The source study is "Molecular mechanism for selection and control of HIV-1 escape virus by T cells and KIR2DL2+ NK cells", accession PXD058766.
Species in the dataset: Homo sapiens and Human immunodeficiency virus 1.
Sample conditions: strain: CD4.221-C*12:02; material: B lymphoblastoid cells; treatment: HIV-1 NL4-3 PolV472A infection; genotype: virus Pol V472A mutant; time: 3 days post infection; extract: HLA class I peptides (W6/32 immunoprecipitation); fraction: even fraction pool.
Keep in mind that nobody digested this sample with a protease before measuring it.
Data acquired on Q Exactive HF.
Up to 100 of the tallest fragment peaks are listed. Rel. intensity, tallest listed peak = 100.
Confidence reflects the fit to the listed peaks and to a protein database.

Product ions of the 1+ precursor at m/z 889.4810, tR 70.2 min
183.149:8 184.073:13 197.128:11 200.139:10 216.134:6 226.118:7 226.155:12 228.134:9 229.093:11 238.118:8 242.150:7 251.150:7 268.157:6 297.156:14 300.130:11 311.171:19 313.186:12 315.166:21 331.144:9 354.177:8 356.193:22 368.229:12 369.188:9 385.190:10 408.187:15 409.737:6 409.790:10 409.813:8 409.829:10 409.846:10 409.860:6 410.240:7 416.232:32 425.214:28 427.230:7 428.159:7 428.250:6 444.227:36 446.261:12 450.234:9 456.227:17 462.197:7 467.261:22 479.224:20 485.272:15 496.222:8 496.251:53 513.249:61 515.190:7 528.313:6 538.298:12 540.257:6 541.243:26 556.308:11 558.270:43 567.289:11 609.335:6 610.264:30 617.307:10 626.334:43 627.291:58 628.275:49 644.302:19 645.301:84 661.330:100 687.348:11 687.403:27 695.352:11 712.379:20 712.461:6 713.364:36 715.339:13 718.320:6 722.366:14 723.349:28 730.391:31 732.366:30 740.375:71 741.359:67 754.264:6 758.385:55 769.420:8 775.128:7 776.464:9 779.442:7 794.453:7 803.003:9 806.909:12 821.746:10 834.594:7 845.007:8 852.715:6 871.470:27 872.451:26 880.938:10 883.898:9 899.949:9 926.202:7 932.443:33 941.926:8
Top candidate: MAAGLNSIL 0.98
Modifications: none
Formula: C38H68N10O12S
Monoisotopic mass: 888.4739 Da
Precursor neutral mass: 888.474 Da
Order not shown by the fragments: M1-A2, A3-G4
Peak labels: y4 446.261, y7 687.403, b4 331.144, b5 444.227, b6 558.270, b7 645.301, b8 758.385, y4-18 428.250, b6-18 540.257, b6-17 541.243, b7-18 627.291, b7-17 628.275, b8-18 740.375, b8-17 741.359, a5 416.232, a7 617.307, a8 730.391, p-18 871.470, p-17 872.451, internal AGL 242.150, internal LNS-18 297.156, internal AAGL 313.186, internal LNS 315.166, internal AGLN 356.193